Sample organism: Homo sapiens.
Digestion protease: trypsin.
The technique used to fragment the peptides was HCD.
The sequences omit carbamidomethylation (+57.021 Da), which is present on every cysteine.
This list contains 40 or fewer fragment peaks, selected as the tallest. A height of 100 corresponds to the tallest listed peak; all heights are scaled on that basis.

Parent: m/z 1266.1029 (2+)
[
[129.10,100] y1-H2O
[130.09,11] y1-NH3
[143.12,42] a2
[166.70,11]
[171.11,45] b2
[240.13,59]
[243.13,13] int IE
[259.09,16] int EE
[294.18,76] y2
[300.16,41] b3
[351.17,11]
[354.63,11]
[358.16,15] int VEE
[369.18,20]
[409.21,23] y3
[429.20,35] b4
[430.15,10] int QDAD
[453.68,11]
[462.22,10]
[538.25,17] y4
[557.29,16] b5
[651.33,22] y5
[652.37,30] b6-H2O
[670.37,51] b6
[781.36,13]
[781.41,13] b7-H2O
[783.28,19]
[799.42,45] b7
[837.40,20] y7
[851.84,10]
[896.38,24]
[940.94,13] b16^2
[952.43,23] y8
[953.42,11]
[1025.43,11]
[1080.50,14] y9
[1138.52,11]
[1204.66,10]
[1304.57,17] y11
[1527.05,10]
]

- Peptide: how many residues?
  21 residues.

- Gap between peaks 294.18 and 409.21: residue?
  Subtraction gives 115.03, which matches the residue mass of aspartate (D) (115.03).

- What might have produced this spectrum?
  {"AVEEKIEWLESHQDADIEDFK": "firm, 99%"}

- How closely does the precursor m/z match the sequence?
  Referenced to the computed m/z of 1266.1005, the error is +1.9 ppm.

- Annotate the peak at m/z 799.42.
  mz=799.42; ion=b7; description=the first 7 residues (AVEEKIE), charge 1+

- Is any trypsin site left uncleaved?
  1, after K5.

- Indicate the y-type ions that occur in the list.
  y2, y3, y4, y5, y7, y8, y9 and y11.